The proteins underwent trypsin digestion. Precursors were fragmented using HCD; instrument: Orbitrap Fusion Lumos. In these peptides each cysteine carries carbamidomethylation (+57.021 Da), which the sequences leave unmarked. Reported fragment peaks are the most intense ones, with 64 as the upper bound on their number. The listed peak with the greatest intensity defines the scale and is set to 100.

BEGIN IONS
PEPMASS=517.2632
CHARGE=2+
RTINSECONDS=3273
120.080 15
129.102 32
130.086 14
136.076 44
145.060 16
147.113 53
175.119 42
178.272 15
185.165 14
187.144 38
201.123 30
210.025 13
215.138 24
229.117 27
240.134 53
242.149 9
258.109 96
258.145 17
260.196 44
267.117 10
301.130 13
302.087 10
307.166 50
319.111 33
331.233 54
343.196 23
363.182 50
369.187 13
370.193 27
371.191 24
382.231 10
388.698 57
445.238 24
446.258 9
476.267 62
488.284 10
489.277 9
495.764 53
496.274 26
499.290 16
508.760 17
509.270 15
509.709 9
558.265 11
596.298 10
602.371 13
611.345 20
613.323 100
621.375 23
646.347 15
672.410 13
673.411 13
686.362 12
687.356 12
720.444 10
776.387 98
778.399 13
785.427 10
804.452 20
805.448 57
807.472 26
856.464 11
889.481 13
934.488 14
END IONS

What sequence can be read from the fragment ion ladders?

The precursor at m/z 517.2632, charge 2+, has a neutral mass of 1032.512 Da.

y-ion series, C-terminus onward, starting at 19.018 (water plus a proton):
y1 175.119: +156.101 = R
y3 363.182: +188.063 = possibly G + M, or S + T (order not shown)
y4 476.267: +113.085 = L/I
y5 613.323: +137.056 = H
y6 776.387: +163.064 = Y
y7 889.481: +113.094 = L/I
Difference between MH+ and the last y ion: 144.04 = possibly G + S (order not shown)

For the b series, read from the N-terminus and start from a proton (1.007):
b(n) 145.060: +144.053 = possibly G + S (order not shown)
b(n) 258.145: +113.085 = L/I
b(n) 558.265: +300.120 = possibly H + Y, or N + W (order not shown)

Partial sequence: [gap 144.053]LYHL[gap 188.063]R. Read L as L or I.

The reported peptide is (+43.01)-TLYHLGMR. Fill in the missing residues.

Gap 144.053 -> (+43.01)-T (144.053)
Gap 188.063 -> GM (188.062)
Its calculated mass is 1032.517 Da, and the precursor gives 1032.512.

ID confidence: 90%
Peak assignments: 136.08: imm(Y) | 145.06: b1 | 175.12: y1 | 240.13: b2-H2O | 258.15: b2 | 307.17: y5++ | 363.18: y3 | 388.70: y6++ | 445.24: y7++ | 476.27: y4 | 508.76: precursor-NH3++ | 558.27: b4 | 596.30: y5-NH3 | 613.32: y5 | 776.39: y6 | 889.48: y7